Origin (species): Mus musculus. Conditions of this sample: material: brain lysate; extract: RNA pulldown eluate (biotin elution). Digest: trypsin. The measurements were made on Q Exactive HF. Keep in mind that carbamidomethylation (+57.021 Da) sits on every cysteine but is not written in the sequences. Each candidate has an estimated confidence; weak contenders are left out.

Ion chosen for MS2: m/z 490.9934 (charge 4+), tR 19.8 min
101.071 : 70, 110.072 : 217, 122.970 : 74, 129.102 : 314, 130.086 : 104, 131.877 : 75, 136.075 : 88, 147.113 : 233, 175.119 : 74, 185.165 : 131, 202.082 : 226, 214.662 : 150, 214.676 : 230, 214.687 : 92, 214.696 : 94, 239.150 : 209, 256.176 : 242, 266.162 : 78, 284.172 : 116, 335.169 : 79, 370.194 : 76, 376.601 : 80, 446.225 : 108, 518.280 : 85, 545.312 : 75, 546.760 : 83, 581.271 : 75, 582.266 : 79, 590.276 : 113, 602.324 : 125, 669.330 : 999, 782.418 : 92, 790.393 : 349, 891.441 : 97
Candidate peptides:
1. VRPNSDLSNSTGQSPHHK [99%]
Elemental formula: C80H129N29O29
Calculated mass: 1959.9511 Da
Precursor mass error: -3.4 ppm
Explained intensity: 73%
Backbone bonds with an ion: 9 of 17
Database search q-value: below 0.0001
Species: Mus musculus
Neutral mass: 1959.944 Da
Residues whose order the peaks leave open: V1-R2, P3-D6, N9-S10, G12-S14, P15-H16
Annotated peaks:
101.071 : 70 imm Q, 110.072 : 217 imm H, 122.970 : 74 none, 129.102 : 314 y1-H2O, 130.086 : 104 y1-NH3, 131.877 : 75 none, 136.075 : 88 none, 147.113 : 233 y1, 175.119 : 74 none, 185.165 : 131 none, 202.082 : 226 internal NS, 214.662 : 150 none, 214.676 : 230 none, 214.687 : 92 none, 214.696 : 94 none, 239.150 : 209 b2-NH3, 256.176 : 242 b2, 266.162 : 78 y2-H2O, 284.172 : 116 y2, 335.169 : 79 b6^2, 370.194 : 76 none, 376.601 : 80 none, 446.225 : 108 y8^2, 518.280 : 85 y4, 545.312 : 75 none, 546.760 : 83 y10^2, 581.271 : 75 y11-H2O^2, 582.266 : 79 none, 590.276 : 113 y11^2, 602.324 : 125 none, 669.330 : 999 b6, 782.418 : 92 b7, 790.393 : 349 y7, 891.441 : 97 y8